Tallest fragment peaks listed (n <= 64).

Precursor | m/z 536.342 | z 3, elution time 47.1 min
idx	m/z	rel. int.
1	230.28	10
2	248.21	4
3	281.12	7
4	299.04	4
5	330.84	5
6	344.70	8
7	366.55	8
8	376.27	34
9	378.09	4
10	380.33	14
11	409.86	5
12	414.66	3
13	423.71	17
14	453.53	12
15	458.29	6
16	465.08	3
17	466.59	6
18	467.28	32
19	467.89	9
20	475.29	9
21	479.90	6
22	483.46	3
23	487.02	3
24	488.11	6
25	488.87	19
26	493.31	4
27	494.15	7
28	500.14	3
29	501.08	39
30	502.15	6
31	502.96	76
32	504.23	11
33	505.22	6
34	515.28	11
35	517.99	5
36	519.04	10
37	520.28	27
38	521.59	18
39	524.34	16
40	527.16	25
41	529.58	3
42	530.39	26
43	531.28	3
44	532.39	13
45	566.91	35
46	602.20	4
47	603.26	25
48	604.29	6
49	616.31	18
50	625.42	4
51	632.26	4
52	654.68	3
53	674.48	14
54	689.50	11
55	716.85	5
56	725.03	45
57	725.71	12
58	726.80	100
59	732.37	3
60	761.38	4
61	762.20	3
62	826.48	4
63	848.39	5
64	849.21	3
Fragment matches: 502.96 -> b6++, 566.91 -> b8++, 376.27 -> y1, 467.28 -> b5++, 603.26 -> y4, 616.31 -> b9++, 423.71 -> b4++, 380.33 -> b3++, 674.48 -> y5, 532.39 -> y3, 515.28 -> y3-NH3, 475.29 -> y2, 344.70 -> b2++, 604.29 -> y4 isotope, 848.39 -> y7, 761.38 -> y6, 849.21 -> y7 isotope
Candidate: (tmt)-K(tmt)TASSAAGVK(tmt) (prob. 0.99)
Modifications: a TMT 6/10/11-plex tag on the N-terminus, a TMT 6/10/11-plex tag on K1 and a TMT 6/10/11-plex tag on K10
Molecular formula: C62[13C]12H130N15[15N]3O20
Bonds covered: 8 of 9
From protein: Histone H3 (PAPYR_6169, A0ABQ8UG10)
Protein positions: 28-37
Protein's organism: Paratrimastix pyriformis
Observed mass: 1606.004 Da

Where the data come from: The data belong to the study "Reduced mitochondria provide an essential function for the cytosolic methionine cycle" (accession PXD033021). Sample: Paratrimastix pyriformis. Experimental condition: material: cells; tmt channels: differential centrifugation subcellular fractions (LOPIT). The protein sample was treated with trypsin for digestion. Acquisition details: instrument Orbitrap Fusion, fragmentation CID. Fragment m/z values are accurate only to about 0.5.